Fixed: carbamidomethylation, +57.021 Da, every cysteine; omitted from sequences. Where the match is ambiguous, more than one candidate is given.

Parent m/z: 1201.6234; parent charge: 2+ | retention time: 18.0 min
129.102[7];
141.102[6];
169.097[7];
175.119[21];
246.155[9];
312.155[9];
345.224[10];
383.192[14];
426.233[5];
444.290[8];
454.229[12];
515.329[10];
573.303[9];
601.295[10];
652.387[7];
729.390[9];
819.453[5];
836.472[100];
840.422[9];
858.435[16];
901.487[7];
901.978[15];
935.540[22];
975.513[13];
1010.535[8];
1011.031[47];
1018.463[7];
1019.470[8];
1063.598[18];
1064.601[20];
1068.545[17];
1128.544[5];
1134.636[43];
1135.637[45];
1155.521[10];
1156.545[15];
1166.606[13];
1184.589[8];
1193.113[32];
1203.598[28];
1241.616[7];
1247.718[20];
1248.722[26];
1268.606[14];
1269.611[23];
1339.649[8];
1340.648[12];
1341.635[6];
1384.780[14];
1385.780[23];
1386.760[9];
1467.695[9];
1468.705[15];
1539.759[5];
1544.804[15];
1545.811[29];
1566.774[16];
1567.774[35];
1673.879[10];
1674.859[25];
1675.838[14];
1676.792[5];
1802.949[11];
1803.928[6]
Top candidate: APVDAFKECHLAQVPSHAVVAR
Probability correct: 99%
Other possibilities: none
Chemical formula: C106H168N32O30S
Precursor error: -0.1 ppm
Cleavages seen: 18 of 21
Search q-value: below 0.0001
Order not shown by the fragments: A1-P2, V3-D4, P15-S16
Identified fragments:
a2+ 141.102
b2+ 169.097
y1+ 175.119
y2+ 246.155
int. PVD 312.155
y3+ 345.224
b4+ 383.192
a5+ 426.233
y4+ 444.290
b5+ 454.229
y5+ 515.329
a6+ 573.303
b6+ 601.295
y6+ 652.387
b7+ 729.390
y8-NH3+ 819.453
y8+ 836.472
b8-H2O+ 840.422
b8+ 858.435
y9+ 935.540
y18++ 1010.535
b9+ 1018.463
b9+ M+1 1019.470
y10+ 1063.598
y10+ M+1 1064.601
y11+ 1134.636
y11+ M+1 1135.637
b10+ 1155.521
precursor-NH3++ 1193.113
y12+ 1247.718
y12+ M+1 1248.722
b11+ 1268.606
b12+ 1339.649
b12+ M+1 1340.648
y13+ 1384.780
y13+ M+1 1385.780
b13+ 1467.695
b13+ M+1 1468.705
y14+ 1544.804
b14+ 1566.774

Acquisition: The enzyme used for digestion was trypsin. Acquisition instrument: Orbitrap Exploris 480.